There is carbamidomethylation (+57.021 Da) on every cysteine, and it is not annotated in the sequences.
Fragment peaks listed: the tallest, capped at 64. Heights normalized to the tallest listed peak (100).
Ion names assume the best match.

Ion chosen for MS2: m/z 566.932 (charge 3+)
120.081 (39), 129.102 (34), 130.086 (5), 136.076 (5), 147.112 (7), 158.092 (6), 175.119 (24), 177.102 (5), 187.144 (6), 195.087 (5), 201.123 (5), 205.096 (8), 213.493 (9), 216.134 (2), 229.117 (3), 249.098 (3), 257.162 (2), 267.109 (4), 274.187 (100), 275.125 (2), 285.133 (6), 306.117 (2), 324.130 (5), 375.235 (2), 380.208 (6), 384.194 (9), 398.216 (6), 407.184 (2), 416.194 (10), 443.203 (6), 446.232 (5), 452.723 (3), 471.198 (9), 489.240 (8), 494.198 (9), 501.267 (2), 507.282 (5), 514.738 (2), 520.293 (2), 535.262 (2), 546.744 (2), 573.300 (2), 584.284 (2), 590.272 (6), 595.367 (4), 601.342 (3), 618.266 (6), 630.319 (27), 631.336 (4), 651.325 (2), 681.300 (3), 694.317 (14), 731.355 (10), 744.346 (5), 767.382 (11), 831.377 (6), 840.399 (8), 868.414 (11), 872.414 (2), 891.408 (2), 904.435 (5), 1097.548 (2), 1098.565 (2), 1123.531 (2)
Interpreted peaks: {"y1 +R": 175.119, "y2 +V": 274.187, "y6": 694.317, "y7 +H": 831.377, "y7(2+)": 416.194, "b2 +FG": 205.096, "b4 +EH": 471.198, "b5 +F": 618.266, "b6 +L": 731.355, "b7 +H": 868.414, "y1-NH3": 158.092, "y2-NH3": 257.162, "y5-CH4SO": 573.300, "y6-CH4SO": 630.319, "y7-CH4SO": 767.382, "y7-CH4SO(2+)": 384.194, "y7-H2O(2+)": 407.184, "y8-CH4SO": 904.435, "a2": 177.102, "a4": 443.203, "a5": 590.272, "int. HG": 195.087, "int. EH-H2O": 249.098, "int. EH": 267.109, "int. HH": 275.125, "int. HF": 285.133, "int. GEH-H2O": 306.117, "int. GEH": 324.130, "int. HFL": 398.216, "imm. F": 120.081}
Proposed sequence: FGEHFLHHGTM(+15.99)DVR
P(correct): 0.99
Other possibilities: none close
Modified residues: oxidation on M11; Formula: C75H107N23O21S; Matched intensity: 68%; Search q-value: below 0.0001; From protein: GH16 domain-containing protein (DPMN_188878, A0A9D4DRI8); Residues: 207-220; Species: Dreissena polymorpha; Measured neutral mass: 1697.774 Da; Residues the ladder does not order: F1-G2, E3-H4, G9-D12

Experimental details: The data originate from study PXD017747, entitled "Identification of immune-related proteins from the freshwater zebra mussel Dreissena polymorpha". The analysed material came from Dreissena polymorpha. Digested with trypsin. Mass spectrometer: Q Exactive HF.